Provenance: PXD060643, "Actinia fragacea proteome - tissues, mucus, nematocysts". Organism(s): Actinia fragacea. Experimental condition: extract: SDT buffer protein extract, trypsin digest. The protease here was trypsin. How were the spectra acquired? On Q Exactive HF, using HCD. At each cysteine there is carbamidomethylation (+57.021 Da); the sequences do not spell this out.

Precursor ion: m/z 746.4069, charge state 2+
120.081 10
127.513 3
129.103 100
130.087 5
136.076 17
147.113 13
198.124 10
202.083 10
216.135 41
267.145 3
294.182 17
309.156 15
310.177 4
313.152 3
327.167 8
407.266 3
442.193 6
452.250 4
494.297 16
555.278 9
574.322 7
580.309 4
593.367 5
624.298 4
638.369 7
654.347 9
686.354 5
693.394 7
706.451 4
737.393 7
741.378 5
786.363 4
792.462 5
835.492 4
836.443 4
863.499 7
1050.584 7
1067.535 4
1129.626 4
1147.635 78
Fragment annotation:
147.113	y1 +K
294.182	y2 +F
407.266	y3 +L
494.297	y4 +S
593.367	y5 +V
706.451	y6 +L
835.492	y7 +E
1050.584	y9 +SQ
1147.635	y10 +P
574.322	y10++
638.369	y11++ +K
786.363	b7
129.103	y1-H2O
130.087	y1-NH3
1129.626	y10-H2O
327.167	b3-H2O
1067.535	b10-H2O
198.124	internal SK-H2O
216.135	internal SK
313.152	internal PSQ
442.193	internal PSQE
555.278	internal PSQEL
654.347	internal PSQELV
120.081	immonium F
Proposed peptides:
#1 [Acetyl]-SSKPSQELVSLFK	firm
Modified residues: acetylation on the N-terminus; Formula: C67H110N16O22; Explained intensity: 78%; Cleavages seen: 10 of 12; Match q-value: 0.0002; Neutral mass: 1490.799 Da
Further peaks fit a co-eluting peptide: SNIEDYDDSSSYAVLQAAYK, charge 3, m/z 747.01; its peaks: b2 202.083, y2 310.177, y4 452.250, y5 580.309, y6 693.394, y7 792.462, y8 863.499